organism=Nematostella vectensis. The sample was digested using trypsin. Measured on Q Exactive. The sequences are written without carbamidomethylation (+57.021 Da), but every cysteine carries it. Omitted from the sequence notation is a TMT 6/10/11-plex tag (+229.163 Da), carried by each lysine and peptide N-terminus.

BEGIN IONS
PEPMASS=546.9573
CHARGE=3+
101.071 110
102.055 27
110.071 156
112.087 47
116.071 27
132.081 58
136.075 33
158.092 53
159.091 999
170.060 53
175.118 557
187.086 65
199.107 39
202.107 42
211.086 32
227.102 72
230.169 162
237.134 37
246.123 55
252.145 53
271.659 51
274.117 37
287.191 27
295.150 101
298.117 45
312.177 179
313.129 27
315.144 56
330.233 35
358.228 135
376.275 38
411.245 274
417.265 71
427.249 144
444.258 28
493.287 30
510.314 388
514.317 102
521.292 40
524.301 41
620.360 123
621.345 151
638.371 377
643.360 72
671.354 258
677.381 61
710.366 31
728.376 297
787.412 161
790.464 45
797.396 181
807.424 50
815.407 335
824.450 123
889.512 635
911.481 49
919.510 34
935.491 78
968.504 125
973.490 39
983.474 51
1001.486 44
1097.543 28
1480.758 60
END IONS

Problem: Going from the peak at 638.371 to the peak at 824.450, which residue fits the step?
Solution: The gap amounts to 186.079; the matching residue is tryptophan (W) at residue mass 186.079.

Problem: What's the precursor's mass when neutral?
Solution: Taking the proton mass 1.00728 off the m/z and then multiplying by 3 gives 1637.850 Da.

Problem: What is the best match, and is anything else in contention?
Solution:
1. GASPEGSWQVVHR [0.99]

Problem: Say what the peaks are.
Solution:
101.07	immonium Q
102.06	immonium E
110.07	immonium H
112.09	immonium R-NH3
158.09	y1-NH3
159.09	immonium W
175.12	y1
199.11	internal PE-CO
227.10	internal PE
230.17	tag ion
237.13	internal VH
246.12	internal SW-CO
274.12	internal SW
287.19	b1
295.15	y2-NH3
312.18	y2
315.14	internal WQ
330.23	a2
358.23	b2
411.25	y3
417.27	a3
427.25	b3-H2O
493.29	y4-NH3
510.31	y4
524.30	b4-H2O
621.35	y5-NH3
638.37	y5
643.36	a5
671.35	b5
710.37	b6-H2O
728.38	b6
787.41	a7
797.40	b7-H2O
807.42	y6-NH3
815.41	b7
824.45	y6
911.48	y7
968.50	y8
973.49	a8
983.47	b8-H2O
1001.49	b8
1097.54	y9

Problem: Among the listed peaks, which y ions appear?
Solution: y1, y2, y3, y4, y5, y6, y7, y8 and y9.

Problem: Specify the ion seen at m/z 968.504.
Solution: mz=968.504; ion=y8; description=the last 8 residues (GSWQVVHR), charge 1+

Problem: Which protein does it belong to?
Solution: PX domain-containing protein kinase-like protein (NEMVEDRAFT_v1g228135, A7RJF7), residues 39 to 51.

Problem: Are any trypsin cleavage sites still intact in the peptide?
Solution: Missed sites: 0.